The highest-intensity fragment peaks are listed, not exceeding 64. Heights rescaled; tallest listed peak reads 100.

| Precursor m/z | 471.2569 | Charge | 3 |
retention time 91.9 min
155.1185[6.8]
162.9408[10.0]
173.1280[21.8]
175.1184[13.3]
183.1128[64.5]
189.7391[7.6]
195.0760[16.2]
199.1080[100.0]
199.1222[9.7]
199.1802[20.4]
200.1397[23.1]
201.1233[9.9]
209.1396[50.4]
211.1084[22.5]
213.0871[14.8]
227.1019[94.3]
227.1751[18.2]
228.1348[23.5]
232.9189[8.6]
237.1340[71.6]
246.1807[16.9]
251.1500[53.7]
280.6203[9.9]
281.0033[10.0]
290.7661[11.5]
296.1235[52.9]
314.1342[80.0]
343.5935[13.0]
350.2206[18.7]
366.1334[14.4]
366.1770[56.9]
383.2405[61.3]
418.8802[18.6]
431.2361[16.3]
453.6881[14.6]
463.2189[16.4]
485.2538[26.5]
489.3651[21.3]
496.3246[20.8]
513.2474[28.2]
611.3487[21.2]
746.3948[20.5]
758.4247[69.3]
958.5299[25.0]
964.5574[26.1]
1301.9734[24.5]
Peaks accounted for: 246.18 [y2], 383.24 [y3], 496.32 [y4], 611.35 [y5], 758.42 [y6], 958.53 [y8], 228.13 [b2], 211.11 [b2-NH3], 200.14 [a2], 296.12 [PES-H2O internal], 314.13 [PES internal], 350.22 [IHV internal], 366.18 [DIH internal], 463.22 [SIFD internal], 513.25 [FDIH internal]
Peptide candidates:
  INPESIFDIHVK, 0.99
Molecular formula: C65H102N16O19
Explained intensity: 40%
Precursor neutral mass: 1410.749 Da
Order not shown by the fragments: I1-N2, P3-E4, S5-I6, V11-K12

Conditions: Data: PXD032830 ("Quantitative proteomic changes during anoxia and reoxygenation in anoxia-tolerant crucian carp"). Experimental condition: organism: Carassius carassius. Cleaved with trypsin. Mass spectrometer: Q Exactive.